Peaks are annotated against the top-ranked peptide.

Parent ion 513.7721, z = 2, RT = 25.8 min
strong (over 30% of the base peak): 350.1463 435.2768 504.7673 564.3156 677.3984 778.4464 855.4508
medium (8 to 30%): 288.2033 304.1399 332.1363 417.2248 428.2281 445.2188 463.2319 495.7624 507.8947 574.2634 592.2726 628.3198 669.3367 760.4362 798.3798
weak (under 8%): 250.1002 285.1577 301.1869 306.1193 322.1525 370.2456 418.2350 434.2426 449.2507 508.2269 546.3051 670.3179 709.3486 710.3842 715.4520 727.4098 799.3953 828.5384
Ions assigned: {"288.2033": "y2", "322.1525": "a3", "332.1363": "b3-H2O", "350.1463": "b3", "435.2768": "y3", "445.2188": "b4-H2O", "449.2507": "y7-H2O 2+", "463.2319": "b4", "504.7673": "precursor-H2O 2+", "546.3051": "y4-H2O", "564.3156": "y4", "574.2634": "b5-H2O", "592.2726": "b5", "677.3984": "y5", "760.4362": "y6-H2O", "778.4464": "y6"}
Interpretation: [Gln->pyro-Glu]-QHTLEFLR - 0.99
PTMs: cyclisation to pyroglutamate on the N-terminus
Formula: C47H71N13O13
Calculated monoisotopic mass: 1025.5294 Da
Intensity explained: 68%
Backbone bonds with an ion: 5 of 7
Order not shown by the fragments: Q1-H2, L7-R8

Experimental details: The analysed material came from Myxococcus xanthus DK 1622. Recorded for this sample: strain: DK1622 background; material: cells. Peptides were generated by digestion with trypsin. Fragmentation was carried out by HCD, with Orbitrap Exploris 480 as the instrument.